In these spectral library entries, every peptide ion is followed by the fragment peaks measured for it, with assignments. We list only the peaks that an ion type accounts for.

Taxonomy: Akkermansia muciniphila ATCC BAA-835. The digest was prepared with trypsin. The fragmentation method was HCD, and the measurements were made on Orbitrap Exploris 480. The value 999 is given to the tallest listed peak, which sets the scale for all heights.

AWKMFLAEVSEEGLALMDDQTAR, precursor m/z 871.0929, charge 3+
101.071 174 immonium Q
102.055 280 immonium E
104.053 264 immonium M
120.081 502 immonium F
159.092 366 immonium W
175.119 180 y1
242.151 126 internal-GLA
300.156 130 internal-AEV
371.194 197 internal-EGLA
475.220 355 y8++
590.292 268 y5
705.313 499 y6
777.418 163 b6
836.357 999 y7
848.445 146 b7
949.443 774 y8
977.498 177 b8
1020.477 694 y9
1076.574 168 b9
1190.591 211 y11
1191.592 250 y11 13C
How sure: 0.99

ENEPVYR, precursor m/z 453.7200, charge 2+
102.055 261 a1
136.076 214 immonium Y
175.119 164 y1
216.099 45 a2
226.082 186 b2-H2O
227.065 34 b2-NH3
244.093 95 b2
267.654 228 y4++
321.156 65 y2-NH3
338.181 301 y2
355.126 39 b3-H2O
437.250 276 y3
517.276 36 y4-NH3
534.304 999 y4
645.336 76 y5-H2O
663.342 201 y5
777.392 58 y6
How sure: 0.99